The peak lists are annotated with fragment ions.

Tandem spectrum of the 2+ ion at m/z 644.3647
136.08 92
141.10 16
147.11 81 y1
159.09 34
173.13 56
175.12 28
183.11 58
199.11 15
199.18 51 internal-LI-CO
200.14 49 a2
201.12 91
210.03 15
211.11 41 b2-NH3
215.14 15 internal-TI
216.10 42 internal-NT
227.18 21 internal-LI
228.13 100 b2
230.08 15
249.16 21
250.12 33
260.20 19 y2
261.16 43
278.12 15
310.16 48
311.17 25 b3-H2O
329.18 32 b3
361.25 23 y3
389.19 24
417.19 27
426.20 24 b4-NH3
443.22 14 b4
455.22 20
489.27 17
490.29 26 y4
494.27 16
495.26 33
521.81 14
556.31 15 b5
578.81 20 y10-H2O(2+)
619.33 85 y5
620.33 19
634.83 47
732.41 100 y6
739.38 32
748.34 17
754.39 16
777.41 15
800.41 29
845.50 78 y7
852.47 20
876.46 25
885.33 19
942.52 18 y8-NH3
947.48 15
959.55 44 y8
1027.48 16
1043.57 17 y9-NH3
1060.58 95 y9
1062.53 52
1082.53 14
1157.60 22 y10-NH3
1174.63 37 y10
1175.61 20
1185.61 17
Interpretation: LNTNLIEETIK (99%)
Modifications: none | Chemical formula: C56H98N14O20 | Bonds covered: 10 of 10 | Neutral mass: 1286.715 Da | Stretches of unproven order: none

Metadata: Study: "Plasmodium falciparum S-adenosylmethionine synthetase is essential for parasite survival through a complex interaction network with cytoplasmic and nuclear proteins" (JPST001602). Experimental condition: organism: Plasmodium falciparum; strain: NF54; extract: streptavidin pull-down of biotinylated proteins; method: nanoLC-MS/MS Orbitrap Exploris 480 DDA positive mode. Enzyme: trypsin. MS2 fragmentation method: HCD.